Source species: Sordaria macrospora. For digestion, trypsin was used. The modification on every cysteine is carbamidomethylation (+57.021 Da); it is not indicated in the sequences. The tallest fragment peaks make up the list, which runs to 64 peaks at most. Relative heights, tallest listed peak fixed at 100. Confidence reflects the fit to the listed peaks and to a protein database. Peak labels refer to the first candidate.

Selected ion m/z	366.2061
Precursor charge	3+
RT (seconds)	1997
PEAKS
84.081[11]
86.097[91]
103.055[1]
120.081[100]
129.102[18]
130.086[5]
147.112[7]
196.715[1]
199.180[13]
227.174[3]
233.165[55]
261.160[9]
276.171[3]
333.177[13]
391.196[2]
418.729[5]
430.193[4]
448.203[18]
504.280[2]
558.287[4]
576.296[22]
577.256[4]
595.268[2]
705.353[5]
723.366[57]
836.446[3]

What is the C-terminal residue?
Lysine, symbol K.

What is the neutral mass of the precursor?
It comes to 1095.596 Da, via (m/z − 1.00728) × 3.

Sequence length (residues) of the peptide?
Number of residues: 9.

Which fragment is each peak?
147.112 = y_1 +K, 333.177 = y_3 +GE, 448.203 = y_4 +D, 576.296 = y_5 +K, 723.366 = y_6 +F, 836.446 = y_7 +I, 418.729 = y_7 2+, 261.160 = b_2 +FI, 129.102 = y_1-H2O, 130.086 = y_1-NH3, 430.193 = y_4-H2O, 558.287 = y_5-H2O, 705.353 = y_6-H2O, 233.165 = a_2, 199.180 = internal II-CO, 227.174 = internal II, 276.171 = internal FK, 391.196 = internal FKD, 504.280 = internal IFKD, 84.081 = immonium K-NH3, 86.097 = immonium L/I, 120.081 = immonium F

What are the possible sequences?
FIIFKDGEK
Conf.: 0.99
Alternatives: none

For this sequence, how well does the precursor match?
The m/z calculates to 366.2061, so the error is 0.0 ppm.

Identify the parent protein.
Thioredoxin domain-containing protein (SMACR_04684, A0A8S8ZNI7), residues 116 to 124.

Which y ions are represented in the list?
y1, y3, y4, y5, y6 and y7.

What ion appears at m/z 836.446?
Ion y_7 is the peak at m/z 836.446: the last 7 residues (IFKDGEK), charge 1+.